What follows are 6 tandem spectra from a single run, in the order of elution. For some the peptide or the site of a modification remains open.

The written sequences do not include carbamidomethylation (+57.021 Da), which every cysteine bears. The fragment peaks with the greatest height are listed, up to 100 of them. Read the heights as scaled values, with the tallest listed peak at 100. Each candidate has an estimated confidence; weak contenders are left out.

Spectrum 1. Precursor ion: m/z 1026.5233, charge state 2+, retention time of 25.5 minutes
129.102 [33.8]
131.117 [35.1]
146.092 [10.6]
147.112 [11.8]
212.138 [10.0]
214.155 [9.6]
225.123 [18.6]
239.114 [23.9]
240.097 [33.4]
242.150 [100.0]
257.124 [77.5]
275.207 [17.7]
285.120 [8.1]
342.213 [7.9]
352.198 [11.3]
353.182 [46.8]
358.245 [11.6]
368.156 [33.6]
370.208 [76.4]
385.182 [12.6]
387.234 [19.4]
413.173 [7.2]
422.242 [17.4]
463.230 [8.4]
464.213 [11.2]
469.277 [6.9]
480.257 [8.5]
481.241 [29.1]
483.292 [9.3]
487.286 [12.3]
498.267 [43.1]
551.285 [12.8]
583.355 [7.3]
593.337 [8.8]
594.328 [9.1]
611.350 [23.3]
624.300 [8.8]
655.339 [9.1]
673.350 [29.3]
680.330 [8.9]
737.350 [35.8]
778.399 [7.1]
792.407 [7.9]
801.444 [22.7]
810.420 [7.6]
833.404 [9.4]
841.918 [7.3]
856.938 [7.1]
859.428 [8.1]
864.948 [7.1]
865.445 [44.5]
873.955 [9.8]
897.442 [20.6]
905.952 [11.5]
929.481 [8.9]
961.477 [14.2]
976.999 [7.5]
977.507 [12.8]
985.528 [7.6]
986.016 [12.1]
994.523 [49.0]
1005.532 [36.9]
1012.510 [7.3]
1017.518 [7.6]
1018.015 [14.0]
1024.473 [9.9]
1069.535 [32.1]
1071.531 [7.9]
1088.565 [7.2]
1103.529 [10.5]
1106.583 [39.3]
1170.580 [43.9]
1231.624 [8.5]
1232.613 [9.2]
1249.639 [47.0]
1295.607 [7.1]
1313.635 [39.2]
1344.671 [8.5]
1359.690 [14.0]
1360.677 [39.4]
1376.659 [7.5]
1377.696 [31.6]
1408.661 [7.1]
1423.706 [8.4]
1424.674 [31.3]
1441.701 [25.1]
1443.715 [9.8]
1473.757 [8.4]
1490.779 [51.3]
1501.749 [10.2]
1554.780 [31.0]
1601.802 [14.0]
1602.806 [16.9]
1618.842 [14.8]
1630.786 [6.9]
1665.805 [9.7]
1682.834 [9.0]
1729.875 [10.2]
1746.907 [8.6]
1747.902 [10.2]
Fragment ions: 129.10 y1-H2O+, 147.11 y1+, 214.16 a2+, 225.12 b2-NH3+, 242.15 b2+, 257.12 int QQ, 275.21 y2+, 342.21 a3+, 352.20 b3-H2O+, 353.18 b3-NH3+, 358.25 y3-CH4SO+, 370.21 b3+, 385.18 int QQQ, 422.24 y3+, 480.26 b4-H2O+, 481.24 b4-NH3+, 487.29 y4-CH4SO+, 498.27 b4+, 551.29 y4+, 583.36 a5+, 593.34 b5-H2O+, 594.33 b5-NH3+, 611.35 b5+, 673.35 y6-CH4SO+, 680.33 y5+, 737.35 y6+, 801.44 y7-CH4SO+, 833.40 y14-NH3++, 841.92 y14++, 865.45 y7+, 873.96 y15-CH4SO++, 897.44 y15-NH3++, 905.95 y15++, 961.48 y16-NH3++, 994.52 parent-CH4SO++, 1005.53 y9-CH4SO+, 1012.51 y8+, 1017.52 parent-H2O++, 1018.02 parent-NH3++, 1069.54 y9+, 1106.58 y10-CH4SO+, 1170.58 y10+, 1249.64 y11-CH4SO+, 1313.64 y11+, 1377.70 y12-CH4SO+, 1424.67 y12-NH3+, 1441.70 y12+, 1490.78 y13-CH4SO+, 1501.75 b13+, 1554.78 y13+, 1618.84 y14-CH4SO+, 1665.81 y14-NH3+, 1682.83 y14+, 1746.91 y15-CH4SO+, 1747.90 y15-CH4SO+ isotope
Best hit: LQQQLQE(+14.02)TGFKGEEM(+15.99)KK (confidence 90%)

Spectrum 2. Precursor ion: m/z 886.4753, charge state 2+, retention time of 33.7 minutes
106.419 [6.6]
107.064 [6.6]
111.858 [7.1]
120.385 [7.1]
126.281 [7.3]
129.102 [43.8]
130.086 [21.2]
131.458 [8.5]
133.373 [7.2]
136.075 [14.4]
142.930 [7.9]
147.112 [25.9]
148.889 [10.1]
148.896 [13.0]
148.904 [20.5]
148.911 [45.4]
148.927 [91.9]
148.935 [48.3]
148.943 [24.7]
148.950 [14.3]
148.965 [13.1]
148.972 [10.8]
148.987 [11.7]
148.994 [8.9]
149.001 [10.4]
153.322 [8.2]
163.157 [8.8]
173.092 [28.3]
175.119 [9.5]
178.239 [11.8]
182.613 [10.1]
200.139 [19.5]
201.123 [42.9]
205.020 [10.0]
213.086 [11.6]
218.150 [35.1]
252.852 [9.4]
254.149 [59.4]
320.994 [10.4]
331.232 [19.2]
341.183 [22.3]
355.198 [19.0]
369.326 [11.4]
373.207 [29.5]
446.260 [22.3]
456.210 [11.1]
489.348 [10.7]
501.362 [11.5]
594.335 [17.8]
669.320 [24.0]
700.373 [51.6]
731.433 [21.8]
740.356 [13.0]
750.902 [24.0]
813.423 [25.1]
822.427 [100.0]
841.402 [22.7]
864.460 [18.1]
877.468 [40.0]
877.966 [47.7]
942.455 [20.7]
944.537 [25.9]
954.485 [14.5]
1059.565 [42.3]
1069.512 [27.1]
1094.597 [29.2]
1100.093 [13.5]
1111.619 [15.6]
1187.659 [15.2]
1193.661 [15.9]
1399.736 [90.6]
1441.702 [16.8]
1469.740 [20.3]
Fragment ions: 129.10 y1-H2O+, 130.09 y1-NH3+, 147.11 y1+, 173.09 b2+, 200.14 y2-H2O+, 201.12 y2-NH3+, 213.09 int PD, 218.15 y2+, 254.15 b3-H2O+, 331.23 y3+, 341.18 int PDK, 355.20 b4-H2O+, 373.21 b4+, 446.26 y4+, 456.21 int PDKN(+0.98), 594.34 y11++, 669.32 int PDKN(+0.98)NV, 700.37 y13++, 731.43 y7+, 750.90 y14++, 813.42 b16++, 877.47 parent-H2O++, 877.97 parent-NH3++, 942.46 b9+, 944.54 y9+, 1059.57 y10+, 1187.66 y11+, 1399.74 y13+, 1441.70 b14+
Best hit: ATVTPDKN(+0.98)NVATLDLAK (confidence 90%); else ATVTPDKNN(+0.98)VATLDLAK (confidence 5%)
The peaks do not settle the modification site.

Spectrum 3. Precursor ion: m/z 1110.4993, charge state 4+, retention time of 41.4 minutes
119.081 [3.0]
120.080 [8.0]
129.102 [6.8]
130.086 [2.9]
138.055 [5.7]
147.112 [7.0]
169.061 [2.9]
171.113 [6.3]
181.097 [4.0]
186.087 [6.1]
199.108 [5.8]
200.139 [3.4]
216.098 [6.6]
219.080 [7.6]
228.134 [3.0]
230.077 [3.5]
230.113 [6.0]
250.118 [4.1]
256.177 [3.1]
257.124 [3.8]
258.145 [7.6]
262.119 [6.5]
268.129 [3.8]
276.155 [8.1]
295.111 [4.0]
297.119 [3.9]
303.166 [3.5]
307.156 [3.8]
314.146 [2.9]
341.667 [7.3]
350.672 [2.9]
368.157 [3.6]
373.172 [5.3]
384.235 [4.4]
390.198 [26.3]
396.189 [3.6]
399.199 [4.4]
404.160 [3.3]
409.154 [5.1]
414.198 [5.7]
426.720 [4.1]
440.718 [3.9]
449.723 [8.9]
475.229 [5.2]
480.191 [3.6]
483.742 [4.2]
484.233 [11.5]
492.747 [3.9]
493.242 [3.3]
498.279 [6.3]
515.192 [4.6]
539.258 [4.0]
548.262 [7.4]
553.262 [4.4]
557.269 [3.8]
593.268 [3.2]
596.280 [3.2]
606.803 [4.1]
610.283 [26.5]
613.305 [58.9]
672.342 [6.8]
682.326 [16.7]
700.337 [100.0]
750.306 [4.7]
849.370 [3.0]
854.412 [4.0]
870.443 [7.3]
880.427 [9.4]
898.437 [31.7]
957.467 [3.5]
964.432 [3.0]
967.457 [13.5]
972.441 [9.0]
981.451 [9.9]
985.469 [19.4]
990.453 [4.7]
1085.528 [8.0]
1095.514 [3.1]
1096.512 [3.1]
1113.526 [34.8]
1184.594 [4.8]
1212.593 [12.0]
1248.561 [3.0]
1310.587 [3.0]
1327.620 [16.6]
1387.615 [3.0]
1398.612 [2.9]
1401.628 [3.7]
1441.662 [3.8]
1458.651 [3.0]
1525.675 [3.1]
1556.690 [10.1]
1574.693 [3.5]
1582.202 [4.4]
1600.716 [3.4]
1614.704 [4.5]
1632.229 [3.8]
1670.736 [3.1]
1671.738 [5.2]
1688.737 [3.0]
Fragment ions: 120.08 b2-NH3++, 129.10 y1-H2O+, 130.09 y1-NH3+, 147.11 y1+, 171.11 int PT-CO, 181.10 int PT-H2O, 186.09 int AN, 199.11 int PT, 200.14 int QV-CO, 216.10 int SQ, 228.13 int QV, 230.08 int ND, 256.18 b2+, 257.12 int AQG, 258.15 y2-H2O+, 268.13 y4-H2O++, 276.16 y2+, 307.16 b6++, 314.15 int QGQ, 341.67 b7-H2O++, 350.67 b7++, 373.17 y3-NH3+, 384.24 b4+, 390.20 y3+, 399.20 b8++, 414.20 int PTSQ, 440.72 b9-H2O++, 449.72 b9++, 484.23 b10-H2O++, 493.24 b10++, 498.28 b5+, 548.26 b11-H2O++, 553.26 y4+, 557.27 b11++, 596.28 b6-NH3+, 606.80 b12++, 610.28 y5+, 613.31 b6+, 672.34 a7+, 682.33 b7-H2O+, 700.34 b7+, 870.44 a9+, 880.43 b9-H2O+, 898.44 b9+, 967.46 b10-H2O+, 972.44 b18-H2O++, 981.45 b18++, 985.47 b10+, 1085.53 a11+, 1095.51 b11-H2O+, 1096.51 b11-NH3+, 1113.53 b11+, 1184.59 a12+, 1212.59 b12+, 1310.59 b13-NH3+, 1327.62 b13+, 1441.66 b14+, 1556.69 b15+, 1670.74 b16+, 1671.74 b16+ isotope
Best hit: RVGANDSPTSQVDNDNKYWIAQGQAMFN(+0.98)LSNMLCGYNEK picked at isotope +2 (confidence 35%); else RVGANDSPTSQVDNDNKYWIAQGQAMFNLSN(+0.98)MLCGYNEK picked at isotope +2 (confidence 25%); else RVGANDSPTSQVDNDNKYWIAQ(+0.98)GQAMFNLSNMLCGYNEK picked at isotope +2 (confidence 10%); else RVGANDSPTSQVDNDNKYWIAQGQ(+0.98)AMFNLSNMLCGYNEK picked at isotope +2 (confidence 10%)

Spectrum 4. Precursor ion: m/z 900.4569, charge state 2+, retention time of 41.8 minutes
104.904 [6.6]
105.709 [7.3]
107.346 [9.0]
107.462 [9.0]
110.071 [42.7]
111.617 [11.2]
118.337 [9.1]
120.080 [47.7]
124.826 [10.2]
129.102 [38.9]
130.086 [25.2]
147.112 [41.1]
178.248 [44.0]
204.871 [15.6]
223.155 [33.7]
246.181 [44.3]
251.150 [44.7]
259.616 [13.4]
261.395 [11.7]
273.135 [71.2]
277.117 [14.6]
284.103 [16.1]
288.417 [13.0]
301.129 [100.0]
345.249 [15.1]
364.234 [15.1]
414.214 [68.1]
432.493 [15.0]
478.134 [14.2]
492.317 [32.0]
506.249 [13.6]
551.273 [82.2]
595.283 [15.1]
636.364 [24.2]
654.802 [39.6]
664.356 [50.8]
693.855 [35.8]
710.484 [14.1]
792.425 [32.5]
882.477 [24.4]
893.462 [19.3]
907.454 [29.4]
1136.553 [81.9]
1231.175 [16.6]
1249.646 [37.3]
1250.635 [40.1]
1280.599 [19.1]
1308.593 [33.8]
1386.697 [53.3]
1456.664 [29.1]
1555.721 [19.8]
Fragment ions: 110.07 imm H, 120.08 imm F, 129.10 y1-H2O+, 130.09 y1-NH3+, 147.11 y1+, 223.16 int IH-CO, 246.18 y2+, 251.15 int IH, 273.14 a2+, 277.12 int EF, 284.10 b2-NH3+, 301.13 b2+, 345.25 y3+, 364.23 int IHI, 414.21 b3+, 492.32 y4+, 551.27 b4+, 636.36 a5+, 654.80 b11++, 664.36 b5+, 693.86 y12++, 792.43 y7+, 893.46 b7+, 907.45 y8+, 1136.55 y10+, 1249.65 y11+, 1280.60 a11+, 1308.59 b11+, 1386.70 y12+
Best hit: NWIHITQN(+0.98)GNEFVVK (confidence 98%)

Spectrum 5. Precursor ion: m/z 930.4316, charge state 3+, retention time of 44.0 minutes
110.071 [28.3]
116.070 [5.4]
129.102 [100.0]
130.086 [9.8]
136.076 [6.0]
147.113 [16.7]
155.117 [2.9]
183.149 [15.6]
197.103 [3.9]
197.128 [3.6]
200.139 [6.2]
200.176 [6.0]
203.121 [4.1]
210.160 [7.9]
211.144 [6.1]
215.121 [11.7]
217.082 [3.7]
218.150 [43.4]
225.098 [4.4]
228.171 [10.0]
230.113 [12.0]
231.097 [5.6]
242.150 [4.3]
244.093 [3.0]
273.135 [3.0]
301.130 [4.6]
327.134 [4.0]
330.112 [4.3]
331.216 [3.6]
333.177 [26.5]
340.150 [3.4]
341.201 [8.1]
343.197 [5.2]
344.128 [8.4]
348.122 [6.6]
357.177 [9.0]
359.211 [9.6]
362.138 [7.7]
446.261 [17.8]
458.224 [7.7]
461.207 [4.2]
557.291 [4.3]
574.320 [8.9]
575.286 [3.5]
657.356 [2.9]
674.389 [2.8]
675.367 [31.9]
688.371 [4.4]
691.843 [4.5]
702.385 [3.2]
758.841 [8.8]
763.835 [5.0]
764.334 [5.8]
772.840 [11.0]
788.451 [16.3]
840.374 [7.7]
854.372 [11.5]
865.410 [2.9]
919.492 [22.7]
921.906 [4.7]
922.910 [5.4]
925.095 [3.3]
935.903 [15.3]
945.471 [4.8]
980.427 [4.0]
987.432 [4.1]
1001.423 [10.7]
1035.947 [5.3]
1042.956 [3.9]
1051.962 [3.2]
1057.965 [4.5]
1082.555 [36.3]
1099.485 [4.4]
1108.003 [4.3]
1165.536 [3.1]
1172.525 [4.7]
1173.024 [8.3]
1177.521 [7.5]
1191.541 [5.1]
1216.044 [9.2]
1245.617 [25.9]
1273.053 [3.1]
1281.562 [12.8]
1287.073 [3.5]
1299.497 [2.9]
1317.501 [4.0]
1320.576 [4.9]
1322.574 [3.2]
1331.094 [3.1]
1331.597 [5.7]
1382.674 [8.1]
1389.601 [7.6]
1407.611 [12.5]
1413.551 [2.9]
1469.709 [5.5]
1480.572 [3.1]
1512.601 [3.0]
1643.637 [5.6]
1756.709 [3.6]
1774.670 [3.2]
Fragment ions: no ion series assigned
Best hit: unknown

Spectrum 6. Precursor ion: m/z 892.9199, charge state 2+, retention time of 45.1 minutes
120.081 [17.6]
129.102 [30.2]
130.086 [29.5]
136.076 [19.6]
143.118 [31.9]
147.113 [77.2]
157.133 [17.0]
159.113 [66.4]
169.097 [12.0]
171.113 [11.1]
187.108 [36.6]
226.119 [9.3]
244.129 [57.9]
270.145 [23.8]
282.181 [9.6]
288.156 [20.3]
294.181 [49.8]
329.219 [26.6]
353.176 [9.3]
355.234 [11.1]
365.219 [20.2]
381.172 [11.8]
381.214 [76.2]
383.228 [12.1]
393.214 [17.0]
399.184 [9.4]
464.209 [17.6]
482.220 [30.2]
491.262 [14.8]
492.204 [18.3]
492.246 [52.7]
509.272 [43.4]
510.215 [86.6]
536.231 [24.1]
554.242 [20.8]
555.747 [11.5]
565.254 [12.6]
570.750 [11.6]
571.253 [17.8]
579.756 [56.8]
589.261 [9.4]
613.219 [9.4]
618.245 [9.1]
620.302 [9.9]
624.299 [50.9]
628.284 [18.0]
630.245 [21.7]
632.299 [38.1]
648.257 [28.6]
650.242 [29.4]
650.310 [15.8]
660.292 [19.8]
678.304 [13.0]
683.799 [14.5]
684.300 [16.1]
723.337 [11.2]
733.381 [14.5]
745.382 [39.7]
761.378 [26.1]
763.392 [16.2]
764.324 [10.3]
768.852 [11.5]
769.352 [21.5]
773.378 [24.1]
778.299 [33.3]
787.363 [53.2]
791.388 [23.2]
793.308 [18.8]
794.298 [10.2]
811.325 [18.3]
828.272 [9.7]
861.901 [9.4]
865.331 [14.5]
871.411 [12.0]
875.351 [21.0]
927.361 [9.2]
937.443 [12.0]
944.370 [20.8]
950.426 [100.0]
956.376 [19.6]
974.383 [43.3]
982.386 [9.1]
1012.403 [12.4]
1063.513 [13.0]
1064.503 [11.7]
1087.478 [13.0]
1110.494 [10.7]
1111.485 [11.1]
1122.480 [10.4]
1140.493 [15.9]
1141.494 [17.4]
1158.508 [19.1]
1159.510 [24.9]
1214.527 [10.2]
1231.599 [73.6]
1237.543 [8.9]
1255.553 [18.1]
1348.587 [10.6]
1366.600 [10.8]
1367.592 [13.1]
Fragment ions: 120.08 imm F, 129.10 y1-H2O+, 130.09 y1-NH3+, 136.08 imm Y, 147.11 y1+, 159.11 a2+, 169.10 b2-H2O+, 187.11 b2+, 270.15 b3-H2O+, 282.18 int PAI, 288.16 b3+, 294.18 y2+, 381.21 y3+, 383.23 b4-H2O+, 491.26 y4-H2O+, 492.25 y4-NH3+, 509.27 y4+, 570.75 y9-H2O++, 579.76 y9++, 628.28 y10++, 630.25 y5-H2O+, 648.26 y5+, 683.80 y11-H2O++, 684.30 y11-H2O++ isotope, 793.31 y6-H2O+, 794.30 y6-NH3+, 811.33 y6+, 956.38 y7-H2O+, 974.38 y7+, 1087.48 y8+, 1140.49 y9-H2O+, 1141.49 y9-H2O+ isotope, 1158.51 y9+, 1159.51 y9+ isotope, 1237.54 y10-H2O+, 1255.55 y10+, 1366.60 y11-H2O+, 1367.59 y11-H2O+ isotope
Best hit: SVTIEPAIYYDQSFK and an aluminium ion in place of three protons (+23.958 Da), position not fixed by the fragments (confidence 90%)

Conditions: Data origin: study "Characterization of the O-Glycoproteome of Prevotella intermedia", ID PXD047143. The sample was sourced from Prevotella intermedia ATCC 25611 = DSM 20706. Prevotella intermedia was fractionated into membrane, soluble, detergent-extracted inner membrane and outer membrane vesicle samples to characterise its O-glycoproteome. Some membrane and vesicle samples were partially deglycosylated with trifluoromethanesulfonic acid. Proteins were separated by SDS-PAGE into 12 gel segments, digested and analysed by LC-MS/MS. Experimental condition: strain: ATCC 25611. Proteins were cut into peptides with trypsin. Recorded on Orbitrap Fusion Lumos.